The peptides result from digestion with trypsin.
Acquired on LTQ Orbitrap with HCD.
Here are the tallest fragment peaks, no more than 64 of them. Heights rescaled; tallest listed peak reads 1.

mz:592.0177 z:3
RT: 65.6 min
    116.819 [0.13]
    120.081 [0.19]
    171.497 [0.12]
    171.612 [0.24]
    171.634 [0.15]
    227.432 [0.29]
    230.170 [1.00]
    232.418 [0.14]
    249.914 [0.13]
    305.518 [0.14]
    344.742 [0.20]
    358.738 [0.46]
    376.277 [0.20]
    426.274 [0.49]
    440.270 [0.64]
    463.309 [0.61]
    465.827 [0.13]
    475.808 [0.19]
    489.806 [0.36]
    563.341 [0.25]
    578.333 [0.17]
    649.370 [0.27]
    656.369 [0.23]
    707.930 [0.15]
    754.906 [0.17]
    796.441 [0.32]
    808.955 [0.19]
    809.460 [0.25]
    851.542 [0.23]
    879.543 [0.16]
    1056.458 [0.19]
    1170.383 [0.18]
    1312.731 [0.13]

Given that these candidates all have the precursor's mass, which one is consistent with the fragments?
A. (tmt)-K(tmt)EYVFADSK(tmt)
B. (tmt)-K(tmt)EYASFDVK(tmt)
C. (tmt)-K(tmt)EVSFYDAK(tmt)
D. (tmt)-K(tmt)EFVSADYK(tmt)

The peptide is (tmt)-K(tmt)EYVFADSK(tmt) (A).

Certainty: 99%
Peak assignments:
tag ion	230.170
b3++	440.270
y2	463.309
b2++	358.738
b4++	489.806
y5	796.441
y4	649.370
b5++	563.341
b7++	656.369
a3	851.542
y1	376.277
Imm-F	120.081
y3	578.333
b3	879.543